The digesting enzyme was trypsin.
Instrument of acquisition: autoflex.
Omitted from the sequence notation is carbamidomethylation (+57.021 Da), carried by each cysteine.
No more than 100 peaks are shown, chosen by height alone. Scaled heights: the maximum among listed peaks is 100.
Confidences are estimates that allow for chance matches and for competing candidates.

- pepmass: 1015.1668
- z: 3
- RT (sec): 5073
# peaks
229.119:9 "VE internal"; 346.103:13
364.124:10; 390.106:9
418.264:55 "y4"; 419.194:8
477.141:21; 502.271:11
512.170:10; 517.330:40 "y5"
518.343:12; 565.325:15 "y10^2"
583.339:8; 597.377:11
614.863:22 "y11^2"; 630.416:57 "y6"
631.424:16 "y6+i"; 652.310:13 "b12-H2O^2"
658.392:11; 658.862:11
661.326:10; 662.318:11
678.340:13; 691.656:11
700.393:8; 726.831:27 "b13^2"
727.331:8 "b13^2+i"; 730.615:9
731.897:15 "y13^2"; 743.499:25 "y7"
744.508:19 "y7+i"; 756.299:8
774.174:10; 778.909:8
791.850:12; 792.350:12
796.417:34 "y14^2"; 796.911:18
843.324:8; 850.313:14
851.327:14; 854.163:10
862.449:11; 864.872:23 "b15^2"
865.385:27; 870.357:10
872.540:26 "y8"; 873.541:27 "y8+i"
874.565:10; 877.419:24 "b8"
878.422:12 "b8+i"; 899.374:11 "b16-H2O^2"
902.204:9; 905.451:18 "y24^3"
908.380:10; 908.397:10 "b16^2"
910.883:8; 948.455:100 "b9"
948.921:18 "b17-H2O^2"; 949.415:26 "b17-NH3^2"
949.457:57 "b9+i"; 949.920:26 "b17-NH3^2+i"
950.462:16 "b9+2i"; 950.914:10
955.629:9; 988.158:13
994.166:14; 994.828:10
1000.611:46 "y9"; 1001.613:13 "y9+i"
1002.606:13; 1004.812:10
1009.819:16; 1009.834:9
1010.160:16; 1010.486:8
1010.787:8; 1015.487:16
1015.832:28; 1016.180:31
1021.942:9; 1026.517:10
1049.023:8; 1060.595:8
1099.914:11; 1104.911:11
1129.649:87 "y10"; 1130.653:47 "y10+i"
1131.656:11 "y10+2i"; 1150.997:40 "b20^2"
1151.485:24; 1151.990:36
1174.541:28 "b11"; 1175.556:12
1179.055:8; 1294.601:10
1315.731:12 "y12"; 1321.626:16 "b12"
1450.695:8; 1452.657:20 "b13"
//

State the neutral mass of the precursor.
3042.479 Da = 3 × (m/z − 1.00728).

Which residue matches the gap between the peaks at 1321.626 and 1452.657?
The difference is 131.031, which corresponds to methionine (M), residue mass 131.040.

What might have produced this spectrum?
[Gln->pyro-Glu]-QFAPIHAEAPEFMEM[Oxidation]SVEQEILVTGIK
Probability: 98%